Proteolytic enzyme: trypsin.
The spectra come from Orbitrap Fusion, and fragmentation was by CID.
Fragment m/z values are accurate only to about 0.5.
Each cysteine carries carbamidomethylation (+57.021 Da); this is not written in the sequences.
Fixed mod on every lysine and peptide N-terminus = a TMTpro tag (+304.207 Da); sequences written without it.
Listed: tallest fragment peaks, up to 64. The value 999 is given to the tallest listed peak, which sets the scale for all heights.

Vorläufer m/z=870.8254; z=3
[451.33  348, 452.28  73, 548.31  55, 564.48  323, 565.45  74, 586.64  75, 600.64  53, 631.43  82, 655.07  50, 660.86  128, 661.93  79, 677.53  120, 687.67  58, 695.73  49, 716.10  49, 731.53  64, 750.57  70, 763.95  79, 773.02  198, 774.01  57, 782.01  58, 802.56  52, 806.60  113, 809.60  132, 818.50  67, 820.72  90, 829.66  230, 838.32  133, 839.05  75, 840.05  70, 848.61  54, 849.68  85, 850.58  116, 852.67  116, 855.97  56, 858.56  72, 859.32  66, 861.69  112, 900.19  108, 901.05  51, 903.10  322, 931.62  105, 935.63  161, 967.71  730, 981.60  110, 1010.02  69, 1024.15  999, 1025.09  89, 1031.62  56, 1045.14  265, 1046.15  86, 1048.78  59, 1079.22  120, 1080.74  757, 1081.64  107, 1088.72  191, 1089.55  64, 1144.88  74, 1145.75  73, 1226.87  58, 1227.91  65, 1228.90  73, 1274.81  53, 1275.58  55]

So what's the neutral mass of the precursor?
Taking the proton mass 1.00728 off the m/z and then multiplying by 3 gives 2609.454 Da.

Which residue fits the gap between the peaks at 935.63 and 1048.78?
The step is 113.15; leucine or isoleucine (L/I) has residue mass 113.08 and matches it.

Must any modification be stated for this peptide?
None.

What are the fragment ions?
y1 +K = 451.33, y2 +I = 564.48, y3 +L = 677.53, y4 +E = 806.60, y5 +E = 935.63, y6 +I = 1048.78, b8²⁺ = 631.43, b11²⁺ +LST = 782.01, b12²⁺ +I = 838.32, b13²⁺ +E = 903.10, b14²⁺ +E = 967.71, b15²⁺ +L = 1024.15, b16²⁺ +I = 1080.74, b11-H2O²⁺ = 773.02, b12-H2O²⁺ = 829.66, y1 M+1 = 452.28, y2 M+1 = 565.45

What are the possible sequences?
ERGEEQVELSTIEELIK
Estimated confidence: 0.99

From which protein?
Phospholipid transfer protein C2CD2L (C2CD2L, O14523), residues 227 to 243.